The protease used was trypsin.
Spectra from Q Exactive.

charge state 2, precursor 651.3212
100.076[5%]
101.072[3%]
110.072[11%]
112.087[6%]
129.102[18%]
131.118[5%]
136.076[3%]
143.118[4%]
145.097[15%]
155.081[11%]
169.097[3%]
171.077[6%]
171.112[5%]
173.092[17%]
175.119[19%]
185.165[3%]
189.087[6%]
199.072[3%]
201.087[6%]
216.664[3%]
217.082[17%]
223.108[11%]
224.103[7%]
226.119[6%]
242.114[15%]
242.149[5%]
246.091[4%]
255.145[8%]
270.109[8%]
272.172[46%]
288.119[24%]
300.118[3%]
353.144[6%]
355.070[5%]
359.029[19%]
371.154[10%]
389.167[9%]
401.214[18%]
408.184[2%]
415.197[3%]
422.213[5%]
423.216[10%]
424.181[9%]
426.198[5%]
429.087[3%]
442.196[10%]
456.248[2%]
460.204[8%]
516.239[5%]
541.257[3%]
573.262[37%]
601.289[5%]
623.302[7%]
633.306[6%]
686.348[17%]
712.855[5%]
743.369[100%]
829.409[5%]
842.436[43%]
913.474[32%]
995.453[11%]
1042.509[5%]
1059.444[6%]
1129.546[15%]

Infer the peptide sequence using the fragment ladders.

In neutral form, the 2+ precursor at m/z 651.3212 has a mass of 1300.628 Da.

With water plus a proton (19.018) as the starting point, the y ladder from the C-terminus reads:
y1 175.119: +156.101 = R
y2 272.172: +97.053 = P
y3 401.214: +129.042 = E
y4 516.239: +115.025 = D
y5 573.262: +57.023 = G
y6 686.348: +113.086 = L/I
y7 743.369: +57.021 = G
y8 842.436: +99.067 = V
y9 913.474: +71.038 = A
y10 1042.509: +129.035 = E
y11 1129.546: +87.037 = S
Last y ion to MH+: 172.09 = tentatively A + T, order unknown

Reading the b ions from the N-terminus, with a proton (1.007) as the start:
b2 173.092: +172.085 = tentatively A + T, order unknown
b4 389.167: +216.075 = tentatively D + T, or E + S, order unknown
b5 460.204: +71.037 = A

Reading, N- to C-terminus: {172.085}SEAVGLGDEPR (unresolved stretches are given as masses). Leu and Ile weigh the same, so both are written L.

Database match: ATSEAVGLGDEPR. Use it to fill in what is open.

172.085 Da is AT, whose residues add up to 172.085.
Whole peptide: calculated 1300.626 Da, measured 1300.628.

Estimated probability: 99%
Labelled peaks: imm R-NH3 112.09, int. AV-CO 143.12, a2 145.10, b2-H2O 155.08, int. TS-H2O 171.08, int. AV 171.11, b2 173.09, y1 175.12, int. TS 189.09, int. SE-H2O 199.07, int. EA 201.09, int. SE 217.08, b3-H2O 242.11, y2-NH3 255.15, int. SEA-H2O 270.11, y2 272.17, int. SEA 288.12, b4-H2O 371.15, b4 389.17, y3 401.21, b5-H2O 442.20, b5 460.20, y4 516.24, b6-H2O 541.26, y5 573.26, y6 686.35, y7 743.37, y8 842.44, y9 913.47, y10 1042.51, y11 1129.55